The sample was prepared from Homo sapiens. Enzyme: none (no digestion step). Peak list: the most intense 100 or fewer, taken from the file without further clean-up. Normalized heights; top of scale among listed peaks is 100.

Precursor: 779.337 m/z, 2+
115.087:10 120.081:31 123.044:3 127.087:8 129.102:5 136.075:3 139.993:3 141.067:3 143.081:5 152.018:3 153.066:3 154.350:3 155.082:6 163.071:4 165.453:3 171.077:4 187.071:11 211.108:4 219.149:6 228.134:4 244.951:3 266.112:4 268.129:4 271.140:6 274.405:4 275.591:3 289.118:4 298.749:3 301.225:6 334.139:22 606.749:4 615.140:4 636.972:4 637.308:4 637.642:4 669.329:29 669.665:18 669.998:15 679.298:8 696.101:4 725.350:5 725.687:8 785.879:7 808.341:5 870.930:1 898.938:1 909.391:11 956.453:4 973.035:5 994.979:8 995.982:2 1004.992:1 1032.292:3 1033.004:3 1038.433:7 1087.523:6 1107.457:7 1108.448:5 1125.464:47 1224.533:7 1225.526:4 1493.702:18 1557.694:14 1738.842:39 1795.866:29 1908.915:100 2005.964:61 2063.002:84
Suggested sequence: GEFVSETESRGSESG - very high, 99%
Modified residues: none
Calculated monoisotopic mass: 1556.6591 Da
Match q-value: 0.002
Source protein: Fibrinogen alpha chain (FGA, P02671)
Position in protein: 538-552
Neutral mass: 1556.659 Da
Order not shown by the fragments: G1-E2, S9-E13, S14-G15
Fragment annotation: 1125.464 -> y(11) | 120.081 -> imm(F) | 334.139 -> b(3) | 909.391 -> y(9) | 187.071 -> b(2) | 679.298 -> y(7) | 1224.533 -> y(12) | 1107.457 -> y(11)-H2O | 1038.433 -> y(10) | 808.341 -> y(8) | 163.071 -> y(2)